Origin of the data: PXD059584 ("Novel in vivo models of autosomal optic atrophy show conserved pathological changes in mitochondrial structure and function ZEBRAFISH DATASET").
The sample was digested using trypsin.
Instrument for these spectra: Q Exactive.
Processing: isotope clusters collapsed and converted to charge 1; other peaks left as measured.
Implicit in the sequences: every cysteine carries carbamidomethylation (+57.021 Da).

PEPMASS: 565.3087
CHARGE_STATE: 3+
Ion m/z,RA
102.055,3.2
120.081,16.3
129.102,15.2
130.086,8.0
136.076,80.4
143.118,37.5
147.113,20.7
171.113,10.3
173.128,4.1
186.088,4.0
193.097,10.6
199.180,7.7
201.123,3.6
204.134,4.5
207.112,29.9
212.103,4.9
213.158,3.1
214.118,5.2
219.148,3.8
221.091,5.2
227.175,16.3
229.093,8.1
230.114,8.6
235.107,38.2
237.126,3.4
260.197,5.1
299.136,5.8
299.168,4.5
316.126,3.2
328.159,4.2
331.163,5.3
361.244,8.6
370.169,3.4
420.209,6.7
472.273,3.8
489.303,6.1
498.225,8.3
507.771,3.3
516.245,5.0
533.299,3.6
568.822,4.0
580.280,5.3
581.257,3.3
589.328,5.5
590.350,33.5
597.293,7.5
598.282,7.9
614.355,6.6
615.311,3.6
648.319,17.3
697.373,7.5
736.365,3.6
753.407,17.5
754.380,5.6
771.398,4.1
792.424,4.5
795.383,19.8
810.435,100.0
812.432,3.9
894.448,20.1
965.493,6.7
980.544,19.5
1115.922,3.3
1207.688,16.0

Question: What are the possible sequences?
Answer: VNNSSLVGLGYTQTLK, near certain, 99%

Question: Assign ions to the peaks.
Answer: 810.435 is y7, 136.076 is immonium Y, 143.118 is int. GL-CO, 590.350 is y5, 147.113 is y1, 980.544 is y9, 753.407 is y6, 129.102 is y1-H2O, 193.097 is int. GY-CO, 171.113 is int. GL, 230.114 is int. TQ, 361.244 is y3, 229.093 is int. NN, 130.086 is y1-NH3, 598.282 is b6-NH3, 597.293 is b6-H2O, 489.303 is y4, 754.380 is b8-NH3, 331.163 is int. TQT, 221.091 is int. GY, 214.118 is b2, 260.197 is y2, 212.103 is int. TQ-H2O, 792.424 is y7-H2O, 328.159 is b3, 173.128 is int. SL-CO, 771.398 is b8, 472.273 is y4-NH3, 201.123 is int. SL, 615.311 is b6, 316.126 is int. NNS, 213.158 is int. LV

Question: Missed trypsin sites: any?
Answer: None were missed.

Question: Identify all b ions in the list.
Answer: b2, b3, b6 and b8.

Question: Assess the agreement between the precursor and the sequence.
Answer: The theoretical m/z is 565.3088, which gives an error of -0.2 ppm.

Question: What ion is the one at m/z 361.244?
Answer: mz=361.244; ion=y3; description=the last 3 residues (TLK), charge 1+